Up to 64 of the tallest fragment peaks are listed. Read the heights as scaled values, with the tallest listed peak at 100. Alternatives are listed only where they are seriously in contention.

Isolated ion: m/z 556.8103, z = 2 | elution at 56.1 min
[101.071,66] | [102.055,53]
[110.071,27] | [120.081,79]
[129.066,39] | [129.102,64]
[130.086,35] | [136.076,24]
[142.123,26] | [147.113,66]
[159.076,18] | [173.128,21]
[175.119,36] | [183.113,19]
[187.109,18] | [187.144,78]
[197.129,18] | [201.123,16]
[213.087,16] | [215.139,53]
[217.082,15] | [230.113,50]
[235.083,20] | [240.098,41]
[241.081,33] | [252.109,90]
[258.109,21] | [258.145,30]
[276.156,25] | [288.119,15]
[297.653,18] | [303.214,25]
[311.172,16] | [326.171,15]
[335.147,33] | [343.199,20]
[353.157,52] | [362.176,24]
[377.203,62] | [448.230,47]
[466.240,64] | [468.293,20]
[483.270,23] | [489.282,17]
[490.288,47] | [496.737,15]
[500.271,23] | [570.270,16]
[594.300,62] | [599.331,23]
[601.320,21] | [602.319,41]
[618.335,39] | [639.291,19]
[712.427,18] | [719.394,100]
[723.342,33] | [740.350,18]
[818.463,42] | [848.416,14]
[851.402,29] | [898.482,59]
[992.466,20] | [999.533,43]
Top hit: ITGEIMHALK - 99%
PTMs: none; Molecular formula: C49H85N13O14S; Matched intensity: 27%; Backbone bonds with an ion: 6 of 9; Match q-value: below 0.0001; Order taken from the database: G3-E4, H7-L9
Peaks accounted for: 102.055 = E immonium, 110.071 = H immonium, 129.102 = y1-H2O, 130.086 = y1-NH3, 147.113 = y1, 187.144 = a2, 197.129 = b2-H2O, 215.139 = b2, 288.119 = internal-TGE, 468.293 = y4, 500.271 = y9++, 599.331 = y5, 712.427 = y6, 898.482 = y8, 999.533 = y9
Probably mixed in: NHTLQEQVTQLTEK, 3+, precursor 556.96. Ions: 252.109 = b2, 276.156 = y2, 353.157 = b3, 377.203 = y3, 466.240 = b4, 490.288 = y4, 594.300 = b5, 719.394 = y6, 723.342 = b6, 818.463 = y7, 851.402 = b7

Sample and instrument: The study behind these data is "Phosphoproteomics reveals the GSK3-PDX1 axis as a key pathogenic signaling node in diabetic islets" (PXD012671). Species listed for the study: Homo sapiens and Mus musculus. The sample: material: pancreatic islets. Proteolysis was carried out with trypsin. Data were collected with HCD fragmentation on Q Exactive.